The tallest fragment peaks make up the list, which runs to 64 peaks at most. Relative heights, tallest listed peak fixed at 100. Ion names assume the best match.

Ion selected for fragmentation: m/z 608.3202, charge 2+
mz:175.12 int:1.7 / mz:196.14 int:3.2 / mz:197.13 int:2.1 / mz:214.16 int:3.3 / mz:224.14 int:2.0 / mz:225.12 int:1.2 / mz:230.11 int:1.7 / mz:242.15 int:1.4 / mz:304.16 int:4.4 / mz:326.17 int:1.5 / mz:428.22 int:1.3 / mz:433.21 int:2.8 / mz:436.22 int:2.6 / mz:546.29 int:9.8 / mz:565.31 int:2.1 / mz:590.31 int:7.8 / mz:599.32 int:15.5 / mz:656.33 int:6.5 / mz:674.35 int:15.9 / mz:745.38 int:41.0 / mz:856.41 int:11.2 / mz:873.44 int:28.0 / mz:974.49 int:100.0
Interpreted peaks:
* 974.49 = y8+
* 745.38 = y6+
* 873.44 = y7+
* 674.35 = y5+
* 599.32 = prec-H2O++
* 856.41 = y7-NH3+
* 546.29 = y4+
* 656.33 = y5-H2O+
* 304.16 = y2+
* 214.16 = a2+
* 433.21 = y3+
* 224.14 = b2-H2O+
* 175.12 = y1+
* 230.11 = TQ internal
* 326.17 = b3-NH3+
* 242.15 = b2+
* 428.22 = y7-H2O++
* 225.12 = b2-NH3+
Proposed sequence: QLTQAQLEER
Conf.: secure
Modifications: none
Molecular formula: C50H86N16O19
Theoretical neutral mass: 1214.6255 Da
Intensity explained: 93%
Cleavages seen: 8 of 9
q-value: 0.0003
Measured neutral mass: 1214.626 Da
Peptide ends: one end was not made by the enzyme
Residues the ladder does not order: Q1-L2

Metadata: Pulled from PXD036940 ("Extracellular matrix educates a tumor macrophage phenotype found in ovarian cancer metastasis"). Material from Homo sapiens was analysed. Decellularized tissue sections; ECM enriched, solubilized in 8 M urea, reduced, alkylated, Lys-C and trypsin digested; label-free nanoUPLC-MS/MS (Orbitrap), Mascot search. Conditions of this sample: clinical group: ovarian cancer metastasis; extract: ECM enrichment, urea solubilization, trypsin digest. The peptides come from proteins digested with trypsin. Data were collected on Q Exactive.